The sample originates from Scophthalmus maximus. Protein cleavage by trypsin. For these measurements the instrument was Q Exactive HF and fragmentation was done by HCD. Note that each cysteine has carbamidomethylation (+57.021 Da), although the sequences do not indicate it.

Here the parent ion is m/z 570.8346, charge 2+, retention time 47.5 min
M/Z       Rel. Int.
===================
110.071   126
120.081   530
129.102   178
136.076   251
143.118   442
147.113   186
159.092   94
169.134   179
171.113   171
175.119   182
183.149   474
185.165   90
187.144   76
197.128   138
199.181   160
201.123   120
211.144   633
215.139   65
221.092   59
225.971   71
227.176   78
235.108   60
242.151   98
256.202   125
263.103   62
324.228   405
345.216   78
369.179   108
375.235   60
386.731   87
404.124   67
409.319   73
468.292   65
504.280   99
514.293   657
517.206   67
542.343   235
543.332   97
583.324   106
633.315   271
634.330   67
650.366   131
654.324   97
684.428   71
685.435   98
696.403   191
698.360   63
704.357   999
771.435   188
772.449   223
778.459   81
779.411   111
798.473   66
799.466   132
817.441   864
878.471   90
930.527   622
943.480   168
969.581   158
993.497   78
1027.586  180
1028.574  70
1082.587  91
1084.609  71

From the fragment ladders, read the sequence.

The precursor ion (m/z 570.8346, charge 2+) has a neutral mass of 1139.655 Da.

Series: y; read from: C-terminus; start: water plus a proton (19.018):
y1 175.119: +156.101 = R
y3 375.235: +200.116 = a gap, perhaps L/I + S, or T + V
y4 504.280: +129.045 = E
y5 633.315: +129.035 = E
y6 704.357: +71.042 = A
y7 817.441: +113.084 = L/I
y8 930.527: +113.086 = L/I
y9 1027.586: +97.059 = P
End of the y ladder to MH+: 113.08 = L/I

b ladder (N-terminus first), start = proton (1.007):
b2 211.144: +210.137 = a gap, perhaps L/I + P
b3 324.228: +113.084 = L/I

Sequence with mass gaps: LPLLAEE<gap 200.116>R. Each L may be isoleucine.

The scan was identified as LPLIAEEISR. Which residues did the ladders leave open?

- IS: calculated 200.116, observed 200.116
The whole peptide comes to 1139.655 Da, against 1139.655 measured.

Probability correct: 99%
Peaks accounted for: 175.119: y1 | 183.149: a2 | 199.181: internal LI-CO | 201.123: internal IS | 211.144: b2 | 227.176: internal LI | 324.228: b3 | 375.235: y3 | 504.280: y4 | 514.293: y9²⁺ | 633.315: y5 | 704.357: y6 | 817.441: y7 | 930.527: y8 | 1027.586: y9